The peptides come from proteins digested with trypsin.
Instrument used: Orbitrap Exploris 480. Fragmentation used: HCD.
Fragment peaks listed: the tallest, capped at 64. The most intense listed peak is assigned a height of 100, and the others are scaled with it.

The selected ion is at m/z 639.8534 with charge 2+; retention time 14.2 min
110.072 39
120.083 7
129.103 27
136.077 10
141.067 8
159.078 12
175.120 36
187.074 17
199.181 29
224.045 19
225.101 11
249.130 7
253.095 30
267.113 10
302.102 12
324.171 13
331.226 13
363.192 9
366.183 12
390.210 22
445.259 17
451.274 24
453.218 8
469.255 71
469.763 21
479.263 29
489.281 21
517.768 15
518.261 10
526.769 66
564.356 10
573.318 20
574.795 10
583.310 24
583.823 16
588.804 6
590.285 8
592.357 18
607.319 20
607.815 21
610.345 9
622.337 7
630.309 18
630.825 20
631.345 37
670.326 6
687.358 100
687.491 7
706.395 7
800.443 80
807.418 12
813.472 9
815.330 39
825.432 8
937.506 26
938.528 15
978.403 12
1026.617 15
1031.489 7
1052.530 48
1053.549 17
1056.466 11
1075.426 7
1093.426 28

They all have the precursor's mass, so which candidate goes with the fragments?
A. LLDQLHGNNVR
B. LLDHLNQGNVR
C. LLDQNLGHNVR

LLDHLNQGNVR, listed as B. Per candidate, the matched b and y ions number 6 for A, 13 for B and 6 for C.

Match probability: 99%
Labelled peaks:
m/z 110.072: immonium H
m/z 175.120: y(1)+
m/z 199.181: a(2)+
m/z 225.101: internal DH-CO
m/z 253.095: internal DH
m/z 445.259: y(4)+
m/z 469.255: y(8)++
m/z 479.263: b(4)+
m/z 517.768: y(9)-H2O++
m/z 518.261: y(9)-NH3++
m/z 526.769: y(9)++
m/z 564.356: a(5)+
m/z 573.318: y(5)+
m/z 574.795: y(10)-NH3++
m/z 583.310: y(10)++
m/z 592.357: b(5)+
m/z 631.345: precursor-NH3++
m/z 670.326: y(6)-NH3+
m/z 687.358: y(6)+
m/z 706.395: b(6)+
m/z 800.443: y(7)+
m/z 937.506: y(8)+
m/z 1052.530: y(9)+